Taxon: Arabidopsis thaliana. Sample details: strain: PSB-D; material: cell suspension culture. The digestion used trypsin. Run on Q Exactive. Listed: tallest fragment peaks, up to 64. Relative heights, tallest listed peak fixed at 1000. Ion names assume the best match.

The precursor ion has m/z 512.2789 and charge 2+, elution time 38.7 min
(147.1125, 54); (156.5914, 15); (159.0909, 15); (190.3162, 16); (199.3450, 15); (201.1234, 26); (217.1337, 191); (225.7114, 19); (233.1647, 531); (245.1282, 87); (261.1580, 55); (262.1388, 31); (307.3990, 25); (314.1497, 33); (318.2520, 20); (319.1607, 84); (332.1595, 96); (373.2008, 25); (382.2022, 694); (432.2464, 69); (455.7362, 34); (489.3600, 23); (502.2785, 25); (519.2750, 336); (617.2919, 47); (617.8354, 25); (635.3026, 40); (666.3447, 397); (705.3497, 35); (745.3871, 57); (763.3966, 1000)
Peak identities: 147.1125 is y1 +K; 262.1388 is y2 +D; 319.1607 is y3 +G; 432.2464 is y4 +L; 519.2750 is y5 +S; 666.3447 is y6 +F; 763.3966 is y7 +P; 382.2022 is y7^2+; 455.7362 is y8^2+ +F; 261.1580 is b2 +LF; 745.3871 is y7-H2O; 373.2008 is y7-H2O^2+; 233.1647 is a2; 201.1234 is internal SL; 217.1337 is internal FP-CO; 245.1282 is internal FP; 314.1497 is internal PFS-H2O; 332.1595 is internal PFS; 617.2919 is internal PFSLGD
Putative peptide: LFPFSLGDK (99%)
Modified residues: none
Molecular formula: C50H74N10O13
Calculated mass: 1022.5437 Da
Explained intensity: 93%
Bonds covered: 8 of 8
Order not shown by the fragments: none